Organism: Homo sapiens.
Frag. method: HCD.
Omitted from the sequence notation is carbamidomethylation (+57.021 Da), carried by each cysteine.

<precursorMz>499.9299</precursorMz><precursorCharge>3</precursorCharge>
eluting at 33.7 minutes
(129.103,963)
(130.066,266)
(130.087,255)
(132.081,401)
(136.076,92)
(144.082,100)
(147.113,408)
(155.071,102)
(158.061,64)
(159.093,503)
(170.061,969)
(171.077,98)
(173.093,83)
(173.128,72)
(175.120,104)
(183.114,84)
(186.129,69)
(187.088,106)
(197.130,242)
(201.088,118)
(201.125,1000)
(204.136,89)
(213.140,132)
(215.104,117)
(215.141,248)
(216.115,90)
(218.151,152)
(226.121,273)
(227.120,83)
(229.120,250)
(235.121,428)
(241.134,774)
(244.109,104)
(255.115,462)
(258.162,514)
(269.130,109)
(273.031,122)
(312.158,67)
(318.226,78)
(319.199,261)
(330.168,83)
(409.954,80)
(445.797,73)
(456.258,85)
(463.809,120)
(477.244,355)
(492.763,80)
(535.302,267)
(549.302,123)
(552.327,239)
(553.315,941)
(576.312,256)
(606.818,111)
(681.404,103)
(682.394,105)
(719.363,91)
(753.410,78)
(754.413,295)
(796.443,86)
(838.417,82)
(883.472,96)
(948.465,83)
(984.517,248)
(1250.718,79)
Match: WVDLTSDKPHTAK
Probability: 99%
Other possibilities: none
Chemical formula: C67H104N18O21
Calculated monoisotopic mass: 1496.7623 Da
Backbone bonds with an ion: 11 of 12
Source protein: Tetratricopeptide repeat protein 21A (TTC21A, Q8NDW8)
Position in protein: 152-164
Precursor neutral mass: 1496.768 Da
Residues whose order the peaks leave open: W1-V2
Identified fragments: y1 (147.113), y2 (218.151), y3 (319.199), y4 (456.258), y5 (553.315), y6 (681.404), y7 (796.443), y8 (883.472), y9 (984.517), y9^2 (492.763), y10^2 (549.302), y11^2 (606.818), y1-H2O (129.103), y1-NH3 (130.087), y2-NH3 (201.125), y5-H2O (535.302), a2 (258.162), internal DLT-H2O (312.158), internal DLT (330.168), imm W (159.093)